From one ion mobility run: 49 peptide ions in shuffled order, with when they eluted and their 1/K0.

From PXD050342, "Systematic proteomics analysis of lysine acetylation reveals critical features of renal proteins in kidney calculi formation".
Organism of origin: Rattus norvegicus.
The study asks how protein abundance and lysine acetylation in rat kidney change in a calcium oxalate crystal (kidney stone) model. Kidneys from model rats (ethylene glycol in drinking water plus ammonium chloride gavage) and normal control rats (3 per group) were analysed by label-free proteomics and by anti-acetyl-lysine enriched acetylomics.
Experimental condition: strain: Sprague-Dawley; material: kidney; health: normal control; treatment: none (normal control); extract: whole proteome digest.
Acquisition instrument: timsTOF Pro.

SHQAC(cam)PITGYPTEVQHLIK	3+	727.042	47.0	0.976
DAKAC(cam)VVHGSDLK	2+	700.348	10.1	1.036
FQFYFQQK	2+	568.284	54.3	0.917
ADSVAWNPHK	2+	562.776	14.8	0.939
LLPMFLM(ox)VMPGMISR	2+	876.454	83.4	1.104
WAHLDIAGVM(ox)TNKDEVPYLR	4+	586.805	73.6	0.884
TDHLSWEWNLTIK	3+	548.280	69.1	0.817
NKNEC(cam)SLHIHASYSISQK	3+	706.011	19.1	0.916
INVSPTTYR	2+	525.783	23.7	0.872
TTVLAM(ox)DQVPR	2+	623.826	26.8	0.931
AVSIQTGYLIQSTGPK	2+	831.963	52.1	1.108
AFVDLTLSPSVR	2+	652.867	65.1	0.973
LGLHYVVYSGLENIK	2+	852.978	61.1	1.135
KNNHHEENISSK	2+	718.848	4.3	0.968
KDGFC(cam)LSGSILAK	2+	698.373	47.7	1.022
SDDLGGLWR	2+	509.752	46.7	0.834
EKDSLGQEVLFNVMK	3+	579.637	66.5	0.840
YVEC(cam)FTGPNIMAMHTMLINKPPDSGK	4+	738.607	68.7	0.985
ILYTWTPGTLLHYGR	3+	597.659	74.1	0.904
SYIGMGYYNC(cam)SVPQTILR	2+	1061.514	70.0	1.219
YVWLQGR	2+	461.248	39.0	0.819
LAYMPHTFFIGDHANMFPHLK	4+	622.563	69.3	0.908
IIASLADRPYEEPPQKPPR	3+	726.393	32.4	0.973
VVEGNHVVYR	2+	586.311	10.5	0.931
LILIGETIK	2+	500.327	58.6	0.857
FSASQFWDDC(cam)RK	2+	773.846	44.2	1.095
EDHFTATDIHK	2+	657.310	12.2	0.974
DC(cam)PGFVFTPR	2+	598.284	52.7	0.908
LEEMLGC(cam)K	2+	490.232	23.5	0.846
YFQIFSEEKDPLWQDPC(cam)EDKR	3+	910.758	66.0	1.065
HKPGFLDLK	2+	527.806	24.2	0.933
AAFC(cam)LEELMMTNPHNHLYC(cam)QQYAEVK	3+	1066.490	70.4	1.138
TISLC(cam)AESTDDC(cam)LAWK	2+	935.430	58.4	1.140
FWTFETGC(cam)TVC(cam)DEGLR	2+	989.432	68.4	1.165
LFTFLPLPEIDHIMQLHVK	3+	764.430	81.4	0.956
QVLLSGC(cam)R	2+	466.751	19.5	0.845
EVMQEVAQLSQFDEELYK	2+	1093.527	78.7	1.259
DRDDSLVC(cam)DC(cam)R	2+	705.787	13.4	0.977
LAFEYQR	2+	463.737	30.6	0.821
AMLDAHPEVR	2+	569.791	19.4	0.933
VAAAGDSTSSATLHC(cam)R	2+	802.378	9.5	1.150
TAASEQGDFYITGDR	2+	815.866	35.2	1.052
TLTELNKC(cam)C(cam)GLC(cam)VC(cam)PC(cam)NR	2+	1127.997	38.0	1.251
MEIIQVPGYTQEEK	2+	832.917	56.4	1.067
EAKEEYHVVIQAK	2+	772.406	17.3	1.110
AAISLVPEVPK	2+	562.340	55.9	0.909
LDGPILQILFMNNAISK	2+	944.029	83.8	1.174
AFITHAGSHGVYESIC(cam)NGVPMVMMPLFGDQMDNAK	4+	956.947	79.3	0.975
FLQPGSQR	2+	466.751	15.3	0.828